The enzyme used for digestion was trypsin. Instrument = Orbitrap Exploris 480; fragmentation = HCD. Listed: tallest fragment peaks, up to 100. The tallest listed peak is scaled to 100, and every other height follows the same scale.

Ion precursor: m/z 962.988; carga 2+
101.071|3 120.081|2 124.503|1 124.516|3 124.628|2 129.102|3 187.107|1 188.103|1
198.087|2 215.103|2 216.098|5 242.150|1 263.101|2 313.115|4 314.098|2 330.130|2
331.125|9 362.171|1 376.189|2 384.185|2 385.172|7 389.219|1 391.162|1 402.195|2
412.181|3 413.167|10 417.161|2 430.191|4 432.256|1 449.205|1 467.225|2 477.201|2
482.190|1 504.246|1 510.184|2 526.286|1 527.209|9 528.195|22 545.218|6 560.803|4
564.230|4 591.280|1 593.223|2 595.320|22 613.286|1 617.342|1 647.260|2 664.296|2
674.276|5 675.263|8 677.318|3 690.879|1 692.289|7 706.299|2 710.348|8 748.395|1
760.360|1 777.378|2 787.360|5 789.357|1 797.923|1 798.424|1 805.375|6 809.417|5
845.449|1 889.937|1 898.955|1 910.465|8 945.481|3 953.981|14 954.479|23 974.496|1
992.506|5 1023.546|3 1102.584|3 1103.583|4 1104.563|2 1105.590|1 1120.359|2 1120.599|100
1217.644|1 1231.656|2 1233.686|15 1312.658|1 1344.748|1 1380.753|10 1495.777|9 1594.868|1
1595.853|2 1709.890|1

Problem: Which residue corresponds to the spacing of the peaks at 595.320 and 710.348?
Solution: Peak-to-peak difference 115.028; matches aspartate (D), residue mass 115.027.

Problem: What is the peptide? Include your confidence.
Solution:
1. QSDVDFLPLTVDYREK [99%]

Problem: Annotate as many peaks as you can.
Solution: a1 at 101.071; immonium F at 120.081; y1-H2O at 129.102; internal DV-CO at 187.107; a2 at 188.103; b2-H2O at 198.087; internal DV at 215.103; b2 at 216.098; internal DF at 263.101; b3-H2O at 313.115; b3-NH3 at 314.098; internal DVD at 330.130; b3 at 331.125; internal VDF at 362.171; internal DFL at 376.189; a4 at 402.195; b4-H2O at 412.181; b4-NH3 at 413.167; internal SDVD at 417.161; b4 at 430.191; y3 at 432.256; internal DVDF at 477.201; internal PLTVD at 526.286; b5-H2O at 527.209; b5-NH3 at 528.195; b5 at 545.218; y9²⁺ at 560.803; y4 at 595.320; y10²⁺ at 617.342; a6 at 664.296; b6-H2O at 674.276; b6-NH3 at 675.263; y11²⁺ at 690.879; b6 at 692.289; y5 at 710.348; y12²⁺ at 748.395; a7 at 777.378; b7-H2O at 787.360; y13²⁺ at 797.923; y13²⁺ 13C at 798.424; b7 at 805.375; y6 at 809.417; b15²⁺ at 889.937; y15²⁺ at 898.955; y7 at 910.465; precursor-H2O²⁺ at 953.981; precursor-NH3²⁺ at 954.479; y8 at 1023.546; y9-H2O at 1102.584; y9-NH3 at 1103.583; y9 at 1120.599; y10 at 1233.686; b12-H2O at 1312.658; y11 at 1380.753; y12 at 1495.777; y13 at 1594.868; y14 at 1709.890

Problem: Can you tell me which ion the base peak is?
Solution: m/z 1120.599 = y9; the last 9 residues (PLTVDYREK), charge 1+.

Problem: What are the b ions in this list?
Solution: b2, b3, b4, b5, b6, b7 and b15.